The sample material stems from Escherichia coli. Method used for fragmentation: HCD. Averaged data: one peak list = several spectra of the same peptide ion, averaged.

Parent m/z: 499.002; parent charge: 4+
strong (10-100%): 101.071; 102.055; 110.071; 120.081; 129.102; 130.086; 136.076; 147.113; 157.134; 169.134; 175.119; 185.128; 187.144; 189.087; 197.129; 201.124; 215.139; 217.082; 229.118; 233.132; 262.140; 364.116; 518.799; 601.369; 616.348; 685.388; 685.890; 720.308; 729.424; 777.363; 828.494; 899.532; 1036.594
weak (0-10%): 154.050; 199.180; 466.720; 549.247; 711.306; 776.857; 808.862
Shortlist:
  M(ox)SEM(ox)IYGIHAVQALLER, near certain
PTMs: oxidation on M1 and oxidation on M4
Calculated monoisotopic mass: 1991.9809 Da
Explained intensity: 37%
From protein: 23S rRNA (guanosine-2'-O-)-methyltransferase RlmB (rlmB, P63177)
Location: 1-17
Species: Escherichia coli
Explained peaks: 101.07 = imm(Q), 102.06 = imm(E), 110.07 = imm(H), 136.08 = imm(Y), 175.12 = y1, 364.12 = b3, 518.80 = y9^2, 601.37 = y5, 685.39 = y12^2, 685.89 = y12^2 M+1, 729.42 = y6, 828.49 = y7, 899.53 = y8, 1036.59 = y9